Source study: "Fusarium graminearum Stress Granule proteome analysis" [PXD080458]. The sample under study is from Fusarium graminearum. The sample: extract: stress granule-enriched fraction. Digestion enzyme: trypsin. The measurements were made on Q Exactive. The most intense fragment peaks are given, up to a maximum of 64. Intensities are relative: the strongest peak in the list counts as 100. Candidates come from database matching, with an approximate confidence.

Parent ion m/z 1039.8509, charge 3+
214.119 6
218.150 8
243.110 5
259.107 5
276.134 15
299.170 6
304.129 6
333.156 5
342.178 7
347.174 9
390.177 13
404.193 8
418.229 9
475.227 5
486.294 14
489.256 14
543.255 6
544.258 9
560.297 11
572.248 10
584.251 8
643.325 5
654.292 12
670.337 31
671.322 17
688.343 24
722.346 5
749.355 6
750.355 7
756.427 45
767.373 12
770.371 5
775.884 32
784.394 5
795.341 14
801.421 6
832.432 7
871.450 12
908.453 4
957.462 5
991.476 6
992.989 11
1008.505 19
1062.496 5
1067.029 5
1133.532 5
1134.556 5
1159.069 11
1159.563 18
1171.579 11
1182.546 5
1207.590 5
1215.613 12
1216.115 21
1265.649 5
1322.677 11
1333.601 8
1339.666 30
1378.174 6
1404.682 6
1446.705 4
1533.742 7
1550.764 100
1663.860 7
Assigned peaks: 218.150 = y2+ +AK, 418.229 = y4+ +AE, 560.297 = y6+ +AA, 756.427 = y8+ +PV, 871.450 = y9+ +D, 1008.505 = y10+ +H, 1171.579 = y11+ +Y, 1339.666 = y13+ +PA, 670.337 = y13++, 1550.764 = y15+ +PN, 775.884 = y15++, 1663.860 = y16+ +I, 832.432 = y16++, 957.462 = y18++ +SY, 992.989 = y19++ +A, 1159.069 = y22++ +GQF, 1215.613 = y23++ +I, 347.174 = b3+ +AQF, 475.227 = b4+ +Q, 688.343 = b6+ +NV, 801.421 = b7+ +I, 991.476 = y10-NH3+, 1533.742 = y15-NH3+, 767.373 = y15-NH3++, 572.248 = b5-NH3+, 671.322 = b6-NH3+, 784.394 = b7-NH3+, 214.119 = NV internal, 243.110 = QN internal, 276.134 = QF internal, 299.170 = IGQ internal, 333.156 = GQF internal, 342.178 = QNV internal, 390.177 = FQN internal, 404.193 = QFQ internal, 543.255 = PNPAY internal, 584.251 = PAYHD internal, 1159.563 = y22++ iso1, 1216.115 = y23++ iso1
Peptide matches:
1. AQFQNVIGQFASYIPNPAYHDPVAAAEAK 0.99
Modifications: none; Molecular formula: C143H209N37O42; Theoretical neutral mass: 3116.5356 Da; Explained intensity: 77%; Bond coverage: 16 of 28; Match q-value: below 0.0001; Source protein: Peptidyl-tRNA hydrolase (FUG_LOCUS356005, A0A2H3FKL1); Residues the ladder does not order: A1-F3, N5-V6, G8-F10, S12-Y13, P15-N16, P17-A18, P22-V23, A26-E27, A28-K29